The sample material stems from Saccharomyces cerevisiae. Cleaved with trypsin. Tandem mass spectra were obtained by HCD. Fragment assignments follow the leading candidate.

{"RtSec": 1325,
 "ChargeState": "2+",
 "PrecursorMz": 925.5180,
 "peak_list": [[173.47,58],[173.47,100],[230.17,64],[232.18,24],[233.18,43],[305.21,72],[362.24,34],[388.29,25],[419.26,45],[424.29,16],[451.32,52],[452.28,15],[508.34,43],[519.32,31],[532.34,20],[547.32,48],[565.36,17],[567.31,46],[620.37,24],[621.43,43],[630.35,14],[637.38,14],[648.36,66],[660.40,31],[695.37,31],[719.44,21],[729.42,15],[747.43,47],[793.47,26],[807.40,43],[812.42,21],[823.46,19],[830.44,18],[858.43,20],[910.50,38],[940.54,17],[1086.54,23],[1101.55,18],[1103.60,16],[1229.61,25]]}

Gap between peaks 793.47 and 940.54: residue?
Between the peaks lies a gap of 147.07, matching phenylalanine (F), for which the residue mass is 147.07.

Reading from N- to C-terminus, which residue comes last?
It is lysine (K).

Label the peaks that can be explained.
451.32 y1 | 508.34 y2 | 621.43 y3 | 793.47 y5 | 940.54 y6 | 1103.60 y7 | 362.24 b1 | 419.26 b2 | 547.32 b3 | 648.36 b4 | 747.43 b5 | 910.50 b6 | 1229.61 b9 | 630.35 b4-H2O | 729.42 b5-H2O | 519.32 a3 | 620.37 a4 | 719.44 a5 | 305.21 whole tag

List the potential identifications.
(itraq8)-GGQTVYFGDIGK(itraq8), 99%

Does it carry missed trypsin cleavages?
None were missed.

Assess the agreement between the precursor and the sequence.
With a calculated m/z of 925.5170, the error comes to +1.0 ppm.